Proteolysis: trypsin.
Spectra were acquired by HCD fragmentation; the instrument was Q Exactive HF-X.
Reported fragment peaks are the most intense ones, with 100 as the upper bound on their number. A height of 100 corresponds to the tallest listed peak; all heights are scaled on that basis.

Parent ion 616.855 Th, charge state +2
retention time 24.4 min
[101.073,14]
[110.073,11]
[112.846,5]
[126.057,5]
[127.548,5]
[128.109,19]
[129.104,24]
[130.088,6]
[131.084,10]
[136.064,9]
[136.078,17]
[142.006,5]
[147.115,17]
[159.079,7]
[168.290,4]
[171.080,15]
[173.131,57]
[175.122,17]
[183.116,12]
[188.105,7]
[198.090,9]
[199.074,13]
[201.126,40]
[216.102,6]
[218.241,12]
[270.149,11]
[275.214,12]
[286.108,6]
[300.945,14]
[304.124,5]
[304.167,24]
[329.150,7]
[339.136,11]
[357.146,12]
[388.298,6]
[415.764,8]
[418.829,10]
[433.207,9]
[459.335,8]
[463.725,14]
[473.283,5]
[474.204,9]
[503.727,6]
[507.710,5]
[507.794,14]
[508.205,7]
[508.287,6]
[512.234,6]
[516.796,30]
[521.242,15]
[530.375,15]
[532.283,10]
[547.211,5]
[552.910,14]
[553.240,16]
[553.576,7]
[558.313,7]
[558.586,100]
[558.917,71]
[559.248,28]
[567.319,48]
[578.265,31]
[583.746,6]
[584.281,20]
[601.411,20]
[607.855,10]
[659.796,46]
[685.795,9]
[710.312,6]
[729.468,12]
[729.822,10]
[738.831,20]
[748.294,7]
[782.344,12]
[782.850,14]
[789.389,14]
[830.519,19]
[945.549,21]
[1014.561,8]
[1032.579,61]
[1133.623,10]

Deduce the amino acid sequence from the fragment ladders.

The precursor ion (m/z 616.855, charge 2+) has a neutral mass of 1231.695 Da.

From a start of water plus a proton (19.018), the y ions read from the C-terminal end:
y1 147.115: +128.097 = K
y2 275.214: +128.099 = K
y3 388.298: +113.084 = L/I
y4 459.335: +71.037 = A
y5 530.375: +71.040 = A
y6 601.411: +71.036 = A
y7 729.468: +128.057 = Q
y8 830.519: +101.051 = T
y9 945.549: +115.030 = D
y10 1032.579: +87.030 = S
y11 1133.623: +101.044 = T
Mass difference, last y ion to MH+: 99.08 = V

Result: VTSDTQAAALKK, 1231.677 Da (calculated). Telling L from I takes more than these masses.

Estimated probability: 0.99
Peak labels: imm(Q) = 101.07, y1-H2O = 129.10, y1-NH3 = 130.09, y1 = 147.12, a2 = 173.13, b2-H2O = 183.12, b2 = 201.13, b3-H2O = 270.15, y2 = 275.21, y3 = 388.30, y8(2+) = 415.76, y4 = 459.34, y9(2+) = 473.28, y10-H2O(2+) = 507.79, y10-NH3(2+) = 508.29, y10(2+) = 516.80, y5 = 530.38, y11-H2O(2+) = 558.31, y11(2+) = 567.32, y6 = 601.41, precursor-H2O(2+) = 607.86, y7 = 729.47, y8 = 830.52, y9 = 945.55, y10-H2O = 1014.56, y10 = 1032.58, y11 = 1133.62